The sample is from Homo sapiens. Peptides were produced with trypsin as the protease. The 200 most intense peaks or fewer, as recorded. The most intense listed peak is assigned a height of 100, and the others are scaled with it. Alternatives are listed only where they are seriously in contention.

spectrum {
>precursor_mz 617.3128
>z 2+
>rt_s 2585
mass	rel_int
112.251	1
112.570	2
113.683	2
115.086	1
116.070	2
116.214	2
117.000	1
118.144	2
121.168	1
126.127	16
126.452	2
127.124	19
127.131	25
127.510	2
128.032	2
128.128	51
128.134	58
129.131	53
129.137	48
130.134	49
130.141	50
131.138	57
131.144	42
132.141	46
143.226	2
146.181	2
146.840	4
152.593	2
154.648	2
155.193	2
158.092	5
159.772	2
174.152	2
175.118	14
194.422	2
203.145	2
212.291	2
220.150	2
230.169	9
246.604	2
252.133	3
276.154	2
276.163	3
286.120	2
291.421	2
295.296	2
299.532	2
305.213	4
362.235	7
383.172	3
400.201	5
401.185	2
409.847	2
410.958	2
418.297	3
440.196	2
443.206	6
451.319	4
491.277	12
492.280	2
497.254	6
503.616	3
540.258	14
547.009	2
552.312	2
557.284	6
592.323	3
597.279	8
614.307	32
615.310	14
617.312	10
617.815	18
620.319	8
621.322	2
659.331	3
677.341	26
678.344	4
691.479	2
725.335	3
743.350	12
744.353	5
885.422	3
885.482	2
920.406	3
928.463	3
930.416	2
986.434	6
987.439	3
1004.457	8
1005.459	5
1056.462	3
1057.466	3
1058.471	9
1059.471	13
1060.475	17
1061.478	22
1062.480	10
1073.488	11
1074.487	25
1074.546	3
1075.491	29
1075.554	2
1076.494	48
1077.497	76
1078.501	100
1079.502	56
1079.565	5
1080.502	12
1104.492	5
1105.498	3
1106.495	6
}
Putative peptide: [TMTpro]-GEEGPPGMR, 99%
Modifications: a TMTpro tag on the N-terminus; Elemental formula: C45[13C]7H85N13[15N]2O17S; Theoretical neutral mass: 1232.6144 Da; Intensity explained: 54%; Backbone bonds with an ion: 6 of 8; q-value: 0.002; Protein match: Collagen alpha-1(XVI) chain (COL16A1, Q07092); Protein positions: 1033-1041; Neutral mass: 1232.611 Da; Order not fixed by the main ion series: P5-G7
Marked peaks:
128.134 reporter
131.138 reporter
129.131 reporter
128.128 reporter
130.141 reporter
130.134 reporter
129.137 reporter
132.141 reporter
131.144 reporter
614.307 y6
677.341 b4
127.131 reporter
127.124 reporter
126.127 reporter
615.310 y6 13C
540.258 y5-NH3
175.118 y1
743.350 y7
491.277 b2
617.312 precursor++
620.319 b3
597.279 y6-NH3
362.235 b1
557.284 y5
443.206 y4-NH3
744.353 y7 13C
158.092 y1-NH3
678.344 b4 13C
305.213 cleaved tag
252.133 int(GPP)
659.331 b4-H2O
928.463 b7
383.172 int(PPGM)
592.323 a3
725.335 y7-H2O
286.120 int(PGM)
492.280 b2 13C
621.322 b3 13C